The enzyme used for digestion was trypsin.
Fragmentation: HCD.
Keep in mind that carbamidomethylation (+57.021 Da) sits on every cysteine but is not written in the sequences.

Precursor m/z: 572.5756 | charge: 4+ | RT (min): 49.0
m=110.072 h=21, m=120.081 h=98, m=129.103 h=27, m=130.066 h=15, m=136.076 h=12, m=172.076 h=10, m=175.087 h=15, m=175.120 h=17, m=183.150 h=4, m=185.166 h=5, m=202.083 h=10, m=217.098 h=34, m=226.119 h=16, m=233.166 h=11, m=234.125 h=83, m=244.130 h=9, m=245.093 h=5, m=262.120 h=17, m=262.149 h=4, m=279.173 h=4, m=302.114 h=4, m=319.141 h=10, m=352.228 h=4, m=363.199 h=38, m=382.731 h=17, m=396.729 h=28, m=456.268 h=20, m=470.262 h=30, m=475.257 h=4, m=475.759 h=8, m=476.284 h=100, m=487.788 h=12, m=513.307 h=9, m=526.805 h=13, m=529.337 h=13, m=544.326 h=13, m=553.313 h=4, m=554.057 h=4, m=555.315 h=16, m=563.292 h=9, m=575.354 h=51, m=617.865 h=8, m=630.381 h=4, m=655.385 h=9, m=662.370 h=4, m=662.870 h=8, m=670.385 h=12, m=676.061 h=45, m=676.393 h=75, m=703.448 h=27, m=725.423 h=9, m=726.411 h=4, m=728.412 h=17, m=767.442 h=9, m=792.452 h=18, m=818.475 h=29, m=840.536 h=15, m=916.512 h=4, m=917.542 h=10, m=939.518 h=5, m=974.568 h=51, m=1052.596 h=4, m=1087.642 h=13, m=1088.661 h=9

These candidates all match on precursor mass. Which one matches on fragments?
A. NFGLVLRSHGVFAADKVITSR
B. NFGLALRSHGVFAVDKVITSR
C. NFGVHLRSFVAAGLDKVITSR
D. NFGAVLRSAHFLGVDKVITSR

(D)
Number of matched b and y ions: 11 for A, 13 for B, 11 for C and 18 for D.

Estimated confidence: 99%
Peak assignments: imm. H (110.072), imm. F (120.081), y1 (175.120), a2 (234.125), internal DK (244.130), b2-NH3 (245.093), b2 (262.120), y2 (262.149), y5-H2O²⁺ (279.173), b3-NH3 (302.114), b3 (319.141), y6²⁺ (352.228), y3 (363.199), y4 (476.284), y9²⁺ (487.788), y10²⁺ (544.326), y5 (575.354), y11²⁺ (617.865), y19³⁺ (676.061), y19³⁺ iso1 (676.393), y6 (703.448), y7 (818.475), b9 (916.512), y8 (917.542), y9 (974.568), y10 (1087.642)